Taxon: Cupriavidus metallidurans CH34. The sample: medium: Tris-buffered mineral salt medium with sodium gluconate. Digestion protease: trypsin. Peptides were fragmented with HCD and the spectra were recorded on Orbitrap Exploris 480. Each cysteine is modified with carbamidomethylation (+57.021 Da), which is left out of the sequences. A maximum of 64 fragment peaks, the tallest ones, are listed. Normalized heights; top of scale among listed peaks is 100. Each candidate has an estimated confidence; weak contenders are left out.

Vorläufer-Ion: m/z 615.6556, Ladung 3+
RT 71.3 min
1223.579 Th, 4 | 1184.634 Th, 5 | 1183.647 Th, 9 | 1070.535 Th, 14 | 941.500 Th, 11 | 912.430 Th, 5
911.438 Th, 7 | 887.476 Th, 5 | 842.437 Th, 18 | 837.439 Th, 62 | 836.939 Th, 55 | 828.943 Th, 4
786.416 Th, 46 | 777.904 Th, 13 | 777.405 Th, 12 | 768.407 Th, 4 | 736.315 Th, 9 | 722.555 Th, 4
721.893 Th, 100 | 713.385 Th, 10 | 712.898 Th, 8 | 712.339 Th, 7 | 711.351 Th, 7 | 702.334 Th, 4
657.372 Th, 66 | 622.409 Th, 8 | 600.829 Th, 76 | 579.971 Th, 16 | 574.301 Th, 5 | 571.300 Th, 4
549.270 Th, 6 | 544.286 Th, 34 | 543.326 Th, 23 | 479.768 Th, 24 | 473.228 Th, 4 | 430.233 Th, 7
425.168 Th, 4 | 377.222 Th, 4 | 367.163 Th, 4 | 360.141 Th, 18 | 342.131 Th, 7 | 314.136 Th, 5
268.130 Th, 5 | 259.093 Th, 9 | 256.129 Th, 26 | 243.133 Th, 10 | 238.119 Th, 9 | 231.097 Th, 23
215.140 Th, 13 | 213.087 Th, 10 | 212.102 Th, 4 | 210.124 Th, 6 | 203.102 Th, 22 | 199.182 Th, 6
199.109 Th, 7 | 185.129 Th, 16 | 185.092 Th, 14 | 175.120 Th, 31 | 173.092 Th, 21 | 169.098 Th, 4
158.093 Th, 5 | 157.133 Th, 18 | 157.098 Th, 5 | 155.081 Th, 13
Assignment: ATTEEIIEVCRPLSAR - very strong, 99%
Calculated mass: 1843.9462 Da
Error: -0.7 ppm
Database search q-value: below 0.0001
Source protein: N-acyl-D-amino-acid deacylase (Rmet_5093, Q1LD24)
Location: 208-223
Taxon: Cupriavidus metallidurans
Precursor neutral mass: 1843.945 Da
Fragment assignments:
m/z 155.081: b2-H2O
m/z 158.093: y1-NH3
m/z 173.092: b2
m/z 175.120: y1
m/z 185.092: TT-H2O internal
m/z 203.102: TT internal
m/z 213.087: TE-H2O internal
m/z 215.140: EI-CO internal
m/z 231.097: TE internal
m/z 243.133: EI internal
m/z 256.129: b3-H2O
m/z 259.093: EE internal
m/z 342.131: TEE-H2O internal
m/z 360.141: TEE internal
m/z 430.233: y7^2
m/z 473.228: TEEI internal
m/z 479.768: y8^2
m/z 543.326: y5
m/z 544.286: y9^2
m/z 600.829: y10^2
m/z 657.372: y11^2
m/z 713.385: y12-NH3^2
m/z 721.893: y12^2
m/z 777.405: y13-H2O^2
m/z 777.904: y13-NH3^2
m/z 786.416: y13^2
m/z 836.939: y14^2
m/z 837.439: y14^2 isotope
m/z 842.437: y7-NH3
m/z 941.500: y8-NH3
m/z 1070.535: y9-NH3